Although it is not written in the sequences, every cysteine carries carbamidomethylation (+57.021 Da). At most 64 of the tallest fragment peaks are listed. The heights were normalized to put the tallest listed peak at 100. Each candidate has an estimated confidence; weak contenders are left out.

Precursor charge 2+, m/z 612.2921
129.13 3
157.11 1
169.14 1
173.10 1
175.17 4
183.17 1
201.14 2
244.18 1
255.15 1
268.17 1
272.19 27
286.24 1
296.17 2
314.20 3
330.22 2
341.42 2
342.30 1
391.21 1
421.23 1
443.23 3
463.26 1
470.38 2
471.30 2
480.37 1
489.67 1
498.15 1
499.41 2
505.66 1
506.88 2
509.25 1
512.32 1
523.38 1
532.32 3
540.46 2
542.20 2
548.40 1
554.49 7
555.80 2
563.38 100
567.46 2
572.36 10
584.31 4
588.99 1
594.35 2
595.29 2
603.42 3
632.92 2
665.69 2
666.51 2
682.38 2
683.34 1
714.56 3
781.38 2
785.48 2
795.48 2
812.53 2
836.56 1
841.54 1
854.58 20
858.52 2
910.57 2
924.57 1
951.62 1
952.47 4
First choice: ISQNAAPLSS[Phospho]R
Confidence in the match: 85%
Alternatives: ISQNAAPLS[Phospho]SR - 10%
Too few site-determining ions to place the modification firmly.
Modified residues: phosphorylation on S10 | Theoretical neutral mass: 1222.5707 Da | Precursor error: -0.9 ppm | Observed mass: 1222.570 Da
Ion assignments under the best match: y1 175.17, b2 201.14, y2-98 244.18, b4 443.23, y10-98^2+ 506.88, y10^2+ 555.80, p-98^2+ 563.38, p-18^2+ 603.42, b7 682.38, b8 795.48, a9 854.58

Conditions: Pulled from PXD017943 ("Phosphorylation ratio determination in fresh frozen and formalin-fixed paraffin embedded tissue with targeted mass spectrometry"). The origin of the sample is Homo sapiens. The sample: material: formalin-fixed paraffin-embedded brain tissue; clinical group: glioblastoma multiforme. For these measurements the instrument was Orbitrap Fusion Lumos. Fragment masses are of low resolution, good to about 0.5 m/z.